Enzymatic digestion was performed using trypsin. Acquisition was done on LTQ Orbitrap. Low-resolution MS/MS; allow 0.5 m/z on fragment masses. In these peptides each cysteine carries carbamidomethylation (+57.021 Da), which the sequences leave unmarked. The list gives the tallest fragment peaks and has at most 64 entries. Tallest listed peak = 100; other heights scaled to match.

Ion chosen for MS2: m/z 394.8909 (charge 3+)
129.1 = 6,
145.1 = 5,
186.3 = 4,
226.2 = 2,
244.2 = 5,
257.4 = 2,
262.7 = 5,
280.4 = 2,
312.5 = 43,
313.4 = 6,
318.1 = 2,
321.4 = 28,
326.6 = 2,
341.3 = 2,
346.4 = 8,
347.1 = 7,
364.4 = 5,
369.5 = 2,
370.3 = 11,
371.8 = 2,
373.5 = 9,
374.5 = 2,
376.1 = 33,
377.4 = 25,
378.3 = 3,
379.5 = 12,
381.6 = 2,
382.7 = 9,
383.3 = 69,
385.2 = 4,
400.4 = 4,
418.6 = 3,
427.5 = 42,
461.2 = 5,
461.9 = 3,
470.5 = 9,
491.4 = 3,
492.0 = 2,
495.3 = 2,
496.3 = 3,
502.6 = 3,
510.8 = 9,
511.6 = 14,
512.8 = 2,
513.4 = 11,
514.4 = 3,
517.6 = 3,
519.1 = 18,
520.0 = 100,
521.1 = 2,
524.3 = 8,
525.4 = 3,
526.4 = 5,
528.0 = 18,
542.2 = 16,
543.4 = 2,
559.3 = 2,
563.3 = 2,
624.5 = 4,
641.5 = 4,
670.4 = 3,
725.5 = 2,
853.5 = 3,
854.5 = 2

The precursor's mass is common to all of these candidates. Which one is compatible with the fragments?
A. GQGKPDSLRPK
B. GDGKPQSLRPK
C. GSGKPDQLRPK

Choice C (GSGKPDQLRPK). The matched b and y ions number 9 for A, 9 for B and 17 for C.

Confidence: 99%
Labelled peaks: 244.2 -> y2, 400.4 -> y3, 513.4 -> y4, 641.5 -> y5, 321.4 -> y5++, 853.5 -> y7, 427.5 -> y7++, 491.4 -> y8++, 520.0 -> y9++, 563.3 -> y10++, 376.1 -> y10+++, 145.1 -> b2, 542.2 -> b6, 670.4 -> b7, 470.5 -> b9++, 519.1 -> b10++, 129.1 -> y1-H2O, 524.3 -> b6-H2O, 383.3 -> b8-H2O++ or y3-NH3, 514.4 -> y4 M+1, 525.4 -> b6-H2O M+1, 543.4 -> b6 M+1, 854.5 -> y7 M+1